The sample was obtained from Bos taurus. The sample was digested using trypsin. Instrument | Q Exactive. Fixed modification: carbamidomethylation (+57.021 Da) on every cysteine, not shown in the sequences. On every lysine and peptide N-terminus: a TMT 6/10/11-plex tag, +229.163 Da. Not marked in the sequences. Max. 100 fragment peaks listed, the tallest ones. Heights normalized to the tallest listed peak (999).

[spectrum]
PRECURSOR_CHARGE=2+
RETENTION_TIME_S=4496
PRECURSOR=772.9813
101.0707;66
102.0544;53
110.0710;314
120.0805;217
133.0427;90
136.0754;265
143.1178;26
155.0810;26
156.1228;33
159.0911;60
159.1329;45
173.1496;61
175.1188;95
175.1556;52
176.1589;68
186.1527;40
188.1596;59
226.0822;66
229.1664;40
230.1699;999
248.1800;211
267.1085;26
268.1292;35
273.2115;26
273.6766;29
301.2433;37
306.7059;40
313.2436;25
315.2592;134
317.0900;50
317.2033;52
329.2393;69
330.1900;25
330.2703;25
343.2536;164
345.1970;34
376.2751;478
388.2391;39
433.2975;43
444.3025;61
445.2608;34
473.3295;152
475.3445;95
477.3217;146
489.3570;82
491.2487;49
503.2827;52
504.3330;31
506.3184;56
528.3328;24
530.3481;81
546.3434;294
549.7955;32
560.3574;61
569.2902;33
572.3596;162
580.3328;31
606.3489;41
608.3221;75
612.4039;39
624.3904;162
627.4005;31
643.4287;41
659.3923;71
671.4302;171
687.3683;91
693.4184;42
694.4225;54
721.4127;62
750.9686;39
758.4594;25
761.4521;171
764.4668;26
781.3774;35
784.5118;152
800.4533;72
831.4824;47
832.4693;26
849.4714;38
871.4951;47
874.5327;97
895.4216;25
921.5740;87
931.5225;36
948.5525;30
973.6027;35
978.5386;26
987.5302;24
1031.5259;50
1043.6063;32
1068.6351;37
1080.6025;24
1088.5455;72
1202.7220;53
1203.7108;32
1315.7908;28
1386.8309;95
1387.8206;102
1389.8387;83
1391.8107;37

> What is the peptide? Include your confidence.
ITQVLHFTK 99%

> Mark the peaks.
101.0707 is Imm-Q, 110.0710 is Imm-H, 120.0805 is Imm-F, 230.1699 is intact tag, 315.2592 is a1+, 343.2536 is b1+, 376.2751 is y1+, 444.3025 is b2+, 477.3217 is y2+, 572.3596 is b3+, 624.3904 is y3+, 643.4287 is a4+, 671.4302 is b4+, 761.4521 is y4+, 764.4668 is parent-NH3++, 784.5118 is b5+, 874.5327 is y5+, 921.5740 is b6+, 973.6027 is y6+, 1068.6351 is b7+

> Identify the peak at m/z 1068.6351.
The annotation at m/z 1068.6351 is b7+, which stands for the first 7 residues (ITQVLHF), charge 1+.

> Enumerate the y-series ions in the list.
y1, y2, y3, y4, y5 and y6.